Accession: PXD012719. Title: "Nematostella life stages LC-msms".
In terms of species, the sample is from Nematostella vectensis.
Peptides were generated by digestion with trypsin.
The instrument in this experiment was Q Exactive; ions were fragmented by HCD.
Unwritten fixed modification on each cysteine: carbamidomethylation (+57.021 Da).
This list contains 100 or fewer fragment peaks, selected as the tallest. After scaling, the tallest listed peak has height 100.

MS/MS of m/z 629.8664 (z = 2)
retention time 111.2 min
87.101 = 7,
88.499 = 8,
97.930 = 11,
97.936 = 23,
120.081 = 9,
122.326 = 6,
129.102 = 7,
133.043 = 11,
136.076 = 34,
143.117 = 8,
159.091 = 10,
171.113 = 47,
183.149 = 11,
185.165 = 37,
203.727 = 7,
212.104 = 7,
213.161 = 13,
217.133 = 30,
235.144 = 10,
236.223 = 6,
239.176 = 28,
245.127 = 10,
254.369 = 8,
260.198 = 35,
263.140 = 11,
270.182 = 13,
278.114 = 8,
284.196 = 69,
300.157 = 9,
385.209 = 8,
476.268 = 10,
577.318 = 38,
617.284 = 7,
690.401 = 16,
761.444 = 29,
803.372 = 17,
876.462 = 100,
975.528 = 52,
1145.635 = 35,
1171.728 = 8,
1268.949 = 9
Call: IGLVDAITTDLK
Assignment confidence: 99%
Modified residues: none
Share of listed intensity explained: 64%
Cleavages seen: 9 of 11
Annotation: 129.102 (y1-H2O) | 143.117 (a2) | 171.113 (b2) | 185.165 (internal LV-CO) | 213.161 (internal LV) | 260.198 (y2) | 270.182 (internal GLV) | 284.196 (b3) | 300.157 (internal DAI) | 385.209 (internal GLVD) | 476.268 (y4) | 577.318 (y5) | 690.401 (y6) | 761.444 (y7) | 876.462 (y8) | 975.528 (y9) | 1145.635 (y11)